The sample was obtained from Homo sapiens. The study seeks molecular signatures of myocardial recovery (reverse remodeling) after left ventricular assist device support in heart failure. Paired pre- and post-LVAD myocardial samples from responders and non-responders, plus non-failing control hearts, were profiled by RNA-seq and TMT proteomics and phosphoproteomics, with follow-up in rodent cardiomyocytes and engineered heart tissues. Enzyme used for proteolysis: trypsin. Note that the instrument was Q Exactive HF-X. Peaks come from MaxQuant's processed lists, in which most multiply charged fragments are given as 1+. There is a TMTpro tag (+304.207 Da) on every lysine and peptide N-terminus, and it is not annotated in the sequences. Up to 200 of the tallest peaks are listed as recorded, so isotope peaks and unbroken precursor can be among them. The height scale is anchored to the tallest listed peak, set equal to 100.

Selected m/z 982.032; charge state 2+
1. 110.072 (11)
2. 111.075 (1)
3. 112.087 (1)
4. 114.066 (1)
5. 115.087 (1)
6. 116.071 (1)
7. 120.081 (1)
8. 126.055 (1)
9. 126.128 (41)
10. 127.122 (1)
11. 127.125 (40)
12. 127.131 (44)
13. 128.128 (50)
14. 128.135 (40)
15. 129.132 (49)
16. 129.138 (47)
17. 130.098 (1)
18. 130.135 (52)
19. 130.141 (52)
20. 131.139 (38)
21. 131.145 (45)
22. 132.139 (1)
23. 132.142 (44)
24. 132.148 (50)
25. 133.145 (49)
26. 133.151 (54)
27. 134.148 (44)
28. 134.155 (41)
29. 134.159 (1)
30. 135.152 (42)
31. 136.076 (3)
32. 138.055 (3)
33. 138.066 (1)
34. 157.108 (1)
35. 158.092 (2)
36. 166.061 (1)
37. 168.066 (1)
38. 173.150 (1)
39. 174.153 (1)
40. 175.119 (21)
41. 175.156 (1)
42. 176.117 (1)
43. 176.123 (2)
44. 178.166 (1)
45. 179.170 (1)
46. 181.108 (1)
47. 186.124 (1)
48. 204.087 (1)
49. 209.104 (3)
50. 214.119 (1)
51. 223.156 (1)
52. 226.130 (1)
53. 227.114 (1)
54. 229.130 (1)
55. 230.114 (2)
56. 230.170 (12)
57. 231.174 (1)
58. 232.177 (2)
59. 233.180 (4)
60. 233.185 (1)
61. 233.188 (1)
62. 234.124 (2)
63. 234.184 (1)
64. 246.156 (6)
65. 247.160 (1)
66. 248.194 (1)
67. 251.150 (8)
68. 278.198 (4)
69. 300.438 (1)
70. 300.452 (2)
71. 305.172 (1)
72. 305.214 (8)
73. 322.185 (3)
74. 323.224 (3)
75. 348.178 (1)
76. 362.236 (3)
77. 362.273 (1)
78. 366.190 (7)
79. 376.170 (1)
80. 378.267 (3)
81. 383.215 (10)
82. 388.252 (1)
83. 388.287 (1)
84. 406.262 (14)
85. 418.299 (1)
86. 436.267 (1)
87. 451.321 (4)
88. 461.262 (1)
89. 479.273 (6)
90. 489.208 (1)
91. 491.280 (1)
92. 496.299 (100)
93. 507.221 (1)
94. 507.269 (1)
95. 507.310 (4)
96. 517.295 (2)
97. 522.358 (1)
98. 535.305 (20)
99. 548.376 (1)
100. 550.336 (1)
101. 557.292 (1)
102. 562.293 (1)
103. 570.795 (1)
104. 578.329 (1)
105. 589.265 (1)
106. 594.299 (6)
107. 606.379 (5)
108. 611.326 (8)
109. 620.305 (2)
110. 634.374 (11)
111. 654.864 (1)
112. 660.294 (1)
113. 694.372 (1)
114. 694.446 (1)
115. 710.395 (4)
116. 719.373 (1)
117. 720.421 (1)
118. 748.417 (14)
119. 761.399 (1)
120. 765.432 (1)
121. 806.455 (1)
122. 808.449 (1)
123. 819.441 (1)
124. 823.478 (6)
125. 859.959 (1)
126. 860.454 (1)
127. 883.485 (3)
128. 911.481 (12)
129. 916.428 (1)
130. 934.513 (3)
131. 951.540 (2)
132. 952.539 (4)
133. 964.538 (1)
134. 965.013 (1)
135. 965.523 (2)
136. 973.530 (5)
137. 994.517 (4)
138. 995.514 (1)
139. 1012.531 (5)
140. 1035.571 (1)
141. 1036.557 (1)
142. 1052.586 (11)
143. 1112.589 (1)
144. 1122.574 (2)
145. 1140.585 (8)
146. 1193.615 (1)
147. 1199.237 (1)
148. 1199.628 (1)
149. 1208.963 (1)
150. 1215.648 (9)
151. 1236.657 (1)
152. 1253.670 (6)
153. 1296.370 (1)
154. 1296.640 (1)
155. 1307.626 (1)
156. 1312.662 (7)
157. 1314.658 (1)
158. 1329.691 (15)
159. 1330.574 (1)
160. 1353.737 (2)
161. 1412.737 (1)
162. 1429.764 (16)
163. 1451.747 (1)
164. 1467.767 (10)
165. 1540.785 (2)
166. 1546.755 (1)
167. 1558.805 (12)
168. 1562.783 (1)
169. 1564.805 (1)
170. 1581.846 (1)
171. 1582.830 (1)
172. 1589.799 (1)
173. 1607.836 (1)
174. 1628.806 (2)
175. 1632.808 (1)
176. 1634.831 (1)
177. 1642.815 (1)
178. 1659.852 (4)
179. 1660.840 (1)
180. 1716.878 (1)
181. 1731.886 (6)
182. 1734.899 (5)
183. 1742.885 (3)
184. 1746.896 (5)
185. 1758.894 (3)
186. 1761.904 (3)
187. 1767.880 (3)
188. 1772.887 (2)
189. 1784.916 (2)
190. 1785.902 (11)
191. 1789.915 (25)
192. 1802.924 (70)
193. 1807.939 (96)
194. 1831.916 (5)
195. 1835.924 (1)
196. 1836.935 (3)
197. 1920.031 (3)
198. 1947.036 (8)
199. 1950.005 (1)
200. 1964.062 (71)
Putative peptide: TEVNYTQLVDLHAR
Match probability: 0.99
Calculated monoisotopic mass: 1962.0495 Da; Explained intensity: 72%; Bonds covered: 13 of 13; Residues the ladder does not order: none
Interpreted peaks: 110.07 imm. H, 111.08 imm. H+i, 112.09 imm. R-NH3, 126.13 tag reporter, 127.12 tag reporter, 127.13 tag reporter, 127.13 tag reporter, 128.13 tag reporter, 128.14 tag reporter, 129.13 tag reporter, 129.14 tag reporter, 130.14 tag reporter, 130.14 tag reporter, 131.14 tag reporter, 131.15 tag reporter, 132.14 tag reporter, 132.14 tag reporter, 132.15 tag reporter, 133.15 tag reporter, 133.15 tag reporter, 134.15 tag reporter, 134.16 tag reporter, 134.16 tag reporter, 135.15 tag reporter, 136.08 imm. Y, 157.11 y1-H2O, 158.09 y1-NH3, 175.12 y1, 176.12 y1+i, 181.11 int(HA-CO), 186.12 int(VN-CO), 209.10 int(HA), 214.12 int(VN), 223.16 int(LH-CO), 229.13 y2-NH3, 230.11 int(TQ), 246.16 y2, 247.16 y2+i, 251.15 int(LH), 305.21 tag ion, 366.19 y3-NH3, 378.27 a1, 383.22 y3, 406.26 b1, 479.27 y4-NH3, 496.30 y4, 507.22 int(NYTQ), 507.31 a2, 517.30 b2-H2O, 535.31 b2, 594.30 y5-NH3, 606.38 a3, 611.33 y5, 634.37 b3, 710.40 y6, 720.42 a4, 748.42 b4, 806.46 y7-NH3, 823.48 y7, 883.49 a5, 911.48 b5, 934.51 y8-NH3, 951.54 y8, 994.52 b6-H2O, 995.51 b6-H2O+i, 1012.53 b6, 1052.59 y9, 1112.59 a7, 1122.57 b7-H2O, 1140.59 b7, 1215.65 y10, 1253.67 b8, 1312.66 y11-NH3, 1329.69 y11, 1467.77 b10, 1540.79 y13-NH3